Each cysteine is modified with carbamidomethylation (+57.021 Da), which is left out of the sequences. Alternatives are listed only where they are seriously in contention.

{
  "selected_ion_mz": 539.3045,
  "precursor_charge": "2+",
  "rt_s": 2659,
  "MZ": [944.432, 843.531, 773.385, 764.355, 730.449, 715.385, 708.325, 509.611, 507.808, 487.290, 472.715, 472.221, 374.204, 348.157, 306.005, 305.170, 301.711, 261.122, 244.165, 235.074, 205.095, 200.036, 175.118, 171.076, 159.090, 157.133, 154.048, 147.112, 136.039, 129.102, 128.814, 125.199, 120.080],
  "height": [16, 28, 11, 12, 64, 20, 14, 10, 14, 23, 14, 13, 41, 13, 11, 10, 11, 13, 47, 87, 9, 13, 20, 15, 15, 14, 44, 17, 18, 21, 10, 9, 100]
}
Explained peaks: 147.112: y1 | 244.165: y2 | 730.449: y6 | 843.531: y7 | 235.074: b2 | 348.157: b3 | 129.102: y1-H2O | 171.076: b2-CH4SO | 374.204: internal LPY | 487.290: internal LPYL
Matches:
* SM[Oxidation]LPYLLPK	99%
Calculated monoisotopic mass: 1076.5940 Da
Precursor error: +0.4 ppm
Intensity explained: 46%
Backbone bonds with an ion: 4 of 8
From protein: TOG domain-containing protein (gcn-1, B3CJ34)
Species: Caenorhabditis elegans
Measured neutral mass: 1076.594 Da

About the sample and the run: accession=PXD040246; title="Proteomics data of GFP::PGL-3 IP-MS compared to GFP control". Sample from Caenorhabditis elegans. Experimental condition: material: embryos; treatment: heat stress (26 °C); extract: GFP-Trap immunoprecipitation. Digestion: trypsin. Instrument used: Orbitrap Exploris 480. Fragmentation used: HCD.